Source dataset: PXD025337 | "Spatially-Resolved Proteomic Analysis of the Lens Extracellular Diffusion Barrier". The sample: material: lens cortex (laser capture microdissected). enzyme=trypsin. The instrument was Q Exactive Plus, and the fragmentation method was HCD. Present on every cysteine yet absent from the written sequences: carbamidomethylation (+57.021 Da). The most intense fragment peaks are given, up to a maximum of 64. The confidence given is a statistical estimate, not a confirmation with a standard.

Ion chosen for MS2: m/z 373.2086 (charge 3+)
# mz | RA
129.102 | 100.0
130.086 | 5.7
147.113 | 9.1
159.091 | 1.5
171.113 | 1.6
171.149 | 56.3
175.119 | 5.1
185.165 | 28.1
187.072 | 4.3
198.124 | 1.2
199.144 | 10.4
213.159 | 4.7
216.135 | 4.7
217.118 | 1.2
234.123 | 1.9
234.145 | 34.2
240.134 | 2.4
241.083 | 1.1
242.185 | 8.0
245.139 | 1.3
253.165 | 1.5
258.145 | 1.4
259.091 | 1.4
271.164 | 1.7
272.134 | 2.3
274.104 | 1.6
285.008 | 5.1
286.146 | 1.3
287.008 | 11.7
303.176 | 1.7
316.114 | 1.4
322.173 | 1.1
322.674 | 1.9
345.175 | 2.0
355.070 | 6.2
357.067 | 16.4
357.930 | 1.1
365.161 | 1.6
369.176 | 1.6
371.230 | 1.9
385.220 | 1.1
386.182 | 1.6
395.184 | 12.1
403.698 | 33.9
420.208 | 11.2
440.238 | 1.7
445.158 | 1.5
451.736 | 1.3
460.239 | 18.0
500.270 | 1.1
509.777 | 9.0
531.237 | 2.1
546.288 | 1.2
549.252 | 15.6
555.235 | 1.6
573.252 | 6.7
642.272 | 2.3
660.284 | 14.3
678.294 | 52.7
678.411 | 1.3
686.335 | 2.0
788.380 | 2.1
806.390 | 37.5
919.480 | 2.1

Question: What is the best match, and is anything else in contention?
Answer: VVIKEEGESK
ID confidence: 0.99

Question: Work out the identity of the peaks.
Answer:
129.102 y1-H2O
130.086 y1-NH3
147.113 y1
171.149 a2
185.165 VI-CO internal
187.072 EG internal
199.144 b2
213.159 VI internal
216.135 y2-H2O
217.118 y2-NH3
234.145 y2
240.134 KE-H2O internal
241.083 EE-H2O internal
242.185 IK internal
258.145 KE internal
259.091 EE internal
274.104 GES internal
316.114 EEG internal
345.175 y3-H2O
371.230 IKE internal
395.184 y7-NH3++
403.698 y7++
420.208 y4
445.158 EEGE internal
460.239 y8++
500.270 IKEE internal
509.777 y9++
531.237 y5-H2O
549.252 y5
660.284 y6-H2O
678.294 y6
788.380 y7-H2O
806.390 y7
919.480 y8

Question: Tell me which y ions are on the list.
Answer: y1, y2, y4, y5, y6, y7, y8 and y9.

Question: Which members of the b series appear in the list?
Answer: b2.

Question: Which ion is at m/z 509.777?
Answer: The peak at m/z 509.777 is the ion y9++, which here means the last 9 residues (VIKEEGESK), charge 2+.

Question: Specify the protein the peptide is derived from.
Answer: Filensin (BFSP1, Q06002), residues 401 to 410.